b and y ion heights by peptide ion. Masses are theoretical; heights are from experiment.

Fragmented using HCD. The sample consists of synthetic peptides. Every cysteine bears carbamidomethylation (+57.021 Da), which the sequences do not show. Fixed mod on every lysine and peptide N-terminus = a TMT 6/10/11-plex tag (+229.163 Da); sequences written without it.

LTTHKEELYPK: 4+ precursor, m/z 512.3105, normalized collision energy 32
m/z 237.168 (I 260) "y2++"
m/z 318.700 (I 30) "y3++"
m/z 341.708 (I 40) "b4++"
m/z 343.254 (I 10) "b1"
m/z 347.227 (I 80) "b5+++"
m/z 376.276 (I 180) "y1"
m/z 390.241 (I 170) "b6+++"
m/z 433.255 (I 999) "b7+++"
m/z 455.611 (I 20) "y7+++"
m/z 470.950 (I 579) "b8+++"
m/z 473.328 (I 929) "y2"
m/z 520.337 (I 60) "b5++"
m/z 525.305 (I 90) "b9+++"
m/z 545.350 (I 60) "b3"
m/z 584.858 (I 40) "b6++"
m/z 636.392 (I 110) "y3"
m/z 649.379 (I 250) "b7++"
m/z 682.913 (I 40) "y7++"
m/z 705.922 (I 260) "b8++"
m/z 749.476 (I 20) "y4"
m/z 787.453 (I 140) "b9++"
m/z 878.518 (I 10) "y5"

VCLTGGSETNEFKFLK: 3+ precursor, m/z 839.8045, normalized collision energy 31
m/z 329.239 (I 999) "b1"
m/z 376.276 (I 769) "y1"
m/z 489.269 (I 470) "b2"
m/z 489.360 (I 350) "y2"
m/z 497.347 (I 240) "y4++"
m/z 570.881 (I 779) "y5++"
m/z 602.353 (I 370) "b3"
m/z 635.402 (I 230) "y6++"
m/z 636.428 (I 559) "y3"
m/z 692.424 (I 180) "y7++"
m/z 703.401 (I 340) "b4"
m/z 742.948 (I 490) "y8++"
m/z 760.422 (I 100) "b5"
m/z 817.444 (I 120) "b6"
m/z 850.985 (I 90) "y10++"
m/z 879.496 (I 140) "y11++"
m/z 904.476 (I 80) "b7"
m/z 908.006 (I 450) "y12++"
m/z 941.493 (I 490) "b13++"
m/z 958.530 (I 549) "y13++"
m/z 993.686 (I 150) "y4"
m/z 1015.072 (I 480) "y14++"
m/z 1033.519 (I 210) "b8"
m/z 1071.569 (I 340) "b15++"
m/z 1095.088 (I 869) "y15++"
m/z 1134.566 (I 70) "b9"
m/z 1140.755 (I 100) "y5"
m/z 1269.797 (I 40) "y6"
m/z 1377.652 (I 160) "b11"
m/z 1815.005 (I 30) "y12"
m/z 1916.053 (I 20) "y13"

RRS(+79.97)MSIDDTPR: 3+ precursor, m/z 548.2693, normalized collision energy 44
m/z 175.119 (I 999) "y1"
m/z 193.639 (I 40) "b1++"
m/z 271.690 (I 210) "b2++"
m/z 272.172 (I 310) "y2"
m/z 373.219 (I 789) "y3"
m/z 386.271 (I 120) "b1"
m/z 488.246 (I 360) "y4"
m/z 603.273 (I 250) "y5"
m/z 716.357 (I 90) "y6"
m/z 803.389 (I 110) "y7"
m/z 934.430 (I 80) "y8"

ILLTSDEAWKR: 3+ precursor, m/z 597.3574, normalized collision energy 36
m/z 175.119 (I 270) "y1"
m/z 266.692 (I 20) "y2++"
m/z 343.254 (I 300) "b1"
m/z 359.732 (I 30) "y3++"
m/z 395.250 (I 450) "y4++"
m/z 456.338 (I 250) "b2"
m/z 459.772 (I 999) "y5++"
m/z 517.285 (I 30) "y6++"
m/z 532.377 (I 20) "y2"
m/z 560.801 (I 30) "y7++"
m/z 569.422 (I 210) "b3"
m/z 611.325 (I 80) "y8++"
m/z 667.867 (I 130) "y9++"
m/z 670.470 (I 90) "b4"
m/z 718.456 (I 20) "y3"
m/z 724.409 (I 320) "y10++"
m/z 757.502 (I 40) "b5"
m/z 789.493 (I 20) "y4"
m/z 808.477 (I 130) "b10++"
m/z 872.529 (I 350) "b6"
m/z 918.536 (I 30) "y5"
m/z 1001.572 (I 100) "b7"
m/z 1033.563 (I 20) "y6"
m/z 1072.609 (I 50) "b8"
m/z 1120.595 (I 40) "y7"
m/z 1221.642 (I 60) "y8"
m/z 1334.727 (I 30) "y9"
m/z 1447.811 (I 20) "y10"

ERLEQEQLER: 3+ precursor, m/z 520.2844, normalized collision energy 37
m/z 175.119 (I 859) "y1"
m/z 258.161 (I 170) "b2++"
m/z 304.162 (I 140) "y2"
m/z 314.703 (I 30) "b3++"
m/z 359.213 (I 80) "b1"
m/z 379.224 (I 250) "b4++"
m/z 417.246 (I 200) "y3"
m/z 443.253 (I 130) "b5++"
m/z 507.775 (I 460) "b6++"
m/z 545.304 (I 330) "y4"
m/z 571.804 (I 999) "b7++"
m/z 600.820 (I 100) "y9++"
m/z 628.346 (I 350) "b8++"
m/z 674.347 (I 280) "y5"
m/z 692.867 (I 500) "b9++"
m/z 757.441 (I 50) "b4"
m/z 802.405 (I 250) "y6"
m/z 885.499 (I 10) "b5"
m/z 931.448 (I 110) "y7"
m/z 1014.542 (I 60) "b6"
m/z 1044.532 (I 90) "y8"
m/z 1142.600 (I 70) "b7"

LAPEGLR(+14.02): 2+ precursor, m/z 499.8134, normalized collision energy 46
m/z 189.135 (I 989) "y1"
m/z 302.219 (I 40) "y2"
m/z 343.254 (I 749) "b1"
m/z 359.240 (I 420) "y3"
m/z 414.291 (I 999) "b2"
m/z 488.283 (I 40) "y4"
m/z 585.336 (I 180) "y5"
m/z 640.387 (I 200) "b4"
m/z 656.373 (I 170) "y6"
m/z 697.408 (I 300) "b5"

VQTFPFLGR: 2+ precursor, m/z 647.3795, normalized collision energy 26
m/z 175.119 (I 440) "y1"
m/z 232.140 (I 100) "y2"
m/z 329.239 (I 999) "b1"
m/z 345.224 (I 60) "y3"
m/z 457.297 (I 300) "b2"
m/z 558.345 (I 290) "b3"
m/z 589.346 (I 330) "y5"
m/z 705.413 (I 819) "b4"
m/z 736.414 (I 200) "y6"
m/z 837.462 (I 300) "y7"
m/z 949.534 (I 450) "b6"
m/z 965.520 (I 939) "y8"
m/z 1062.619 (I 270) "b7"
m/z 1119.640 (I 300) "b8"